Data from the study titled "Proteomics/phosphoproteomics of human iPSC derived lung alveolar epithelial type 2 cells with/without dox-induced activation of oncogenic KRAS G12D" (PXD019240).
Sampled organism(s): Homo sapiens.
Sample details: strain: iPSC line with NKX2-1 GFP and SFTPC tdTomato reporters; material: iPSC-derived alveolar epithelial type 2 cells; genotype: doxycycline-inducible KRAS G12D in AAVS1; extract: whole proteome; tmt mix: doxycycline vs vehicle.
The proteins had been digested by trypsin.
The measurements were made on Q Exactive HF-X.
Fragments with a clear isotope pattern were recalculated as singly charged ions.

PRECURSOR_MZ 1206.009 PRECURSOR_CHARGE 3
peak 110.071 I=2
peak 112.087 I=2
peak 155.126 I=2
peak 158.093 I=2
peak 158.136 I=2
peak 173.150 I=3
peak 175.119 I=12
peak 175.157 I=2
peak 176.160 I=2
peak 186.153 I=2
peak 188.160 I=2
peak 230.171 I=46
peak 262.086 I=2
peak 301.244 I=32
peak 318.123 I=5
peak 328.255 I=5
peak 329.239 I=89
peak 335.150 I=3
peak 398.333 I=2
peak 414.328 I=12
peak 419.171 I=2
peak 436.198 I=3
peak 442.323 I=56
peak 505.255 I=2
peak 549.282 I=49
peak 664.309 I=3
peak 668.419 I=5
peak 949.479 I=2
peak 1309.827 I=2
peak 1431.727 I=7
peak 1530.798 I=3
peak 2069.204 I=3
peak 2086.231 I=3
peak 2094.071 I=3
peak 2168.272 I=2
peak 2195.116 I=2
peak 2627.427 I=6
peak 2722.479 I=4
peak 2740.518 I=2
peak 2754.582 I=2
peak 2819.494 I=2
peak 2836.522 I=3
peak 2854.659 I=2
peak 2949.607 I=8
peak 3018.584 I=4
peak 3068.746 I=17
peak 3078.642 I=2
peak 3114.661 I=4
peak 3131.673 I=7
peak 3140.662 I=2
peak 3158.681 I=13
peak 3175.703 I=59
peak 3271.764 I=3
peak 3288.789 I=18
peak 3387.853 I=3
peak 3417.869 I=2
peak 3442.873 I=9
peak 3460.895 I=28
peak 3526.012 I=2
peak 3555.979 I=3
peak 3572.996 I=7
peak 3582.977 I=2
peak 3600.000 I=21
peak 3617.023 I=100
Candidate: [TMT6plex]-VIPELNGK[TMT6plex]LTGMAFRVPTANVSVVDLTC[Carbamidomethyl]R
How sure: strong, 90%
Alternative assignments: none
Formula: C154[13C]8H273N41[15N]2O45S2
Calculated mass: 3615.0046 Da
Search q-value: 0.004
Source protein: Glyceraldehyde-3-phosphate dehydrogenase (GAPDH, P04406)
Location: 220-248
Precursor neutral mass: 3615.005 Da
Residues whose order the peaks leave open: P3-E4, L5-K8, L9-R15, P17-V21
Interpreted peaks:
175.119 y1 +R
335.150 y2 +C[Carbamidomethyl]
436.198 y3 +T
549.282 y4 +L
664.309 y5 +D
949.479 y8 +SVV
1431.727 y13
1530.798 y14 +V
329.239 b1 +[TMT6plex]-V
442.323 b2 +I
668.419 b4 +PE
1309.827 b8
2086.231 b15
2754.582 b22
158.093 y1-NH3
318.123 y2-NH3
419.171 y3-NH3
2069.204 b15-NH3
2168.272 b16-NH3
301.244 a1
414.328 a2
262.086 internal TC[Carbamidomethyl]
112.087 R-NH3 immonium
230.171 whole tag